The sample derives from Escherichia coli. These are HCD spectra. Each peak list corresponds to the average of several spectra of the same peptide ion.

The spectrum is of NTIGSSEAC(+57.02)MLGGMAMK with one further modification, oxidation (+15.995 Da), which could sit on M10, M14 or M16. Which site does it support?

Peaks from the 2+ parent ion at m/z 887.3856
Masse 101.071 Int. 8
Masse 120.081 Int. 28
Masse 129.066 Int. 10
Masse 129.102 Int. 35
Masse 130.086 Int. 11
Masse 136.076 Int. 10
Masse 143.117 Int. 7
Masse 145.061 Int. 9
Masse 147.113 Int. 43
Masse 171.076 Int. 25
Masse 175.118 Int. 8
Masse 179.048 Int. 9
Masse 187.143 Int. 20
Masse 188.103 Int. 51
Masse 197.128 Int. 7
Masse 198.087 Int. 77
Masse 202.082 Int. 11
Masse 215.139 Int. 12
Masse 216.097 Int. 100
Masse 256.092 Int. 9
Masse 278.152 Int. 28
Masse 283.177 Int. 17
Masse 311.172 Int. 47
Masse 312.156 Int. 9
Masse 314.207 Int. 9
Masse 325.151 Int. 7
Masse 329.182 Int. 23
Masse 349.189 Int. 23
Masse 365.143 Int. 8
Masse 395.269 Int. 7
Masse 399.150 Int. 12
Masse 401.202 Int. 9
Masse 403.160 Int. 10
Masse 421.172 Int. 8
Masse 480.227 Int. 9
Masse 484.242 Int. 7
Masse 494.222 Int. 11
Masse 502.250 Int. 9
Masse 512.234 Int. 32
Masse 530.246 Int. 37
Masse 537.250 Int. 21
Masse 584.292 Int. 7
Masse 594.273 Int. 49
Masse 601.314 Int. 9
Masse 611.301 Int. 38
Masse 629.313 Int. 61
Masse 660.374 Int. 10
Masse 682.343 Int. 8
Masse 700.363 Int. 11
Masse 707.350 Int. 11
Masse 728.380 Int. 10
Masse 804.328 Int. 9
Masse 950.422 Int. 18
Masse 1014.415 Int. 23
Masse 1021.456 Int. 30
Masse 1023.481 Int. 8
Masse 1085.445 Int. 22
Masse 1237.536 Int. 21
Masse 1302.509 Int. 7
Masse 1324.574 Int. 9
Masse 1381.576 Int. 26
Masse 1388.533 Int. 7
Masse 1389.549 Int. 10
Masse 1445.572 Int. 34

The site is M10, and the peptide is written NTIGSSEAC(+57.02)M(+15.99)LGGMAMK. M10, not M14, is consistent with y5 at 537.250, y6 at 594.273 and b12 at 1237.536. There is a fit between y2 at 278.152, y3 at 349.189 and y6 at 594.273 and M10, and none between y2 at 278.152, y3 at 349.189 and y6 at 594.273 and M16.

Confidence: 0.99
Annotated peaks: 129.102 (y1-H2O), 130.086 (y1-NH3), 145.061 (int GS), 147.113 (y1), 187.143 (int TI-CO), 188.103 (a2), 197.128 (int TI-H2O), 198.087 (b2-H2O), 215.139 (int TI), 216.097 (b2), 278.152 (y2), 311.172 (b3-H2O), 312.156 (b3-NH3), 329.182 (b3), 349.189 (y3), 480.227 (y4), 537.250 (y5), 594.273 (y6), 707.350 (y7), 950.422 (y9-CH4SO), 1014.415 (y9), 1021.456 (y10-CH4SO), 1085.445 (y10), 1237.536 (b12), 1324.574 (y13-CH4SO), 1381.576 (y14-CH4SO), 1388.533 (y13), 1389.549 (y13 isotope), 1445.572 (y14)